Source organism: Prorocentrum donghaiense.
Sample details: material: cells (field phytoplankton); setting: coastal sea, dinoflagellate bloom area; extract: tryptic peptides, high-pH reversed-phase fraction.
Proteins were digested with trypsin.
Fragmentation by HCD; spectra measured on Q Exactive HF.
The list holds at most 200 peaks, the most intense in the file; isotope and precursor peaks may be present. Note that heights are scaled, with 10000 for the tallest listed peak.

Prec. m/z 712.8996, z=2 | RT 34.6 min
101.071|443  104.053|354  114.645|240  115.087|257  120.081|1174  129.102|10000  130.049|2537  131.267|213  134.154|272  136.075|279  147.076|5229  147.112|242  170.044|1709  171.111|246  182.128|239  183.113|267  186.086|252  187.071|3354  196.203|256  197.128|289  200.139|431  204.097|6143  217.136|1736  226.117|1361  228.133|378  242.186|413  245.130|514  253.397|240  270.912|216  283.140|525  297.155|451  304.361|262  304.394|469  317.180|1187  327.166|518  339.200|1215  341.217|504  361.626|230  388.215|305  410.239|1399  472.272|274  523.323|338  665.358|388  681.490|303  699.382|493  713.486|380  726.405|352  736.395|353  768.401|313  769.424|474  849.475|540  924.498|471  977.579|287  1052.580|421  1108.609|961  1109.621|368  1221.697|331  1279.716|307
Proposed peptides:
  MLKPGTAPQLALGQ (confidence 99%)
Chemical formula: C63H109N17O18S
Calculated mass: 1423.7857 Da
Backbone bonds with an ion: 8 of 13
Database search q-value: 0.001
Neutral mass: 1423.785 Da
Residues the ladder does not order: M1-L2, P4-A7, P8-Q9
Marked peaks: y1 +Q at 147.08, y2 +G at 204.10, y3 +L at 317.18, y4 +A at 388.22, y7 +PQL at 726.41, y11 at 1052.58, b2 +ML at 245.13, b7 at 699.38, b9 +PQ at 924.50, b11 +LA at 1108.61, b12 +L at 1221.70, y1-NH3 at 130.05, y2-H2O at 186.09, y2-NH3 at 187.07, a2 at 217.14, internal LG at 171.11, internal PQ at 226.12, internal LK at 242.19, internal APQ at 297.16, internal PGTA at 327.17, internal PQL at 339.20, internal APQL at 410.24, internal PQLAL at 523.32, Imm-Q at 101.07, Imm-M at 104.05, b11 M+1 at 1109.62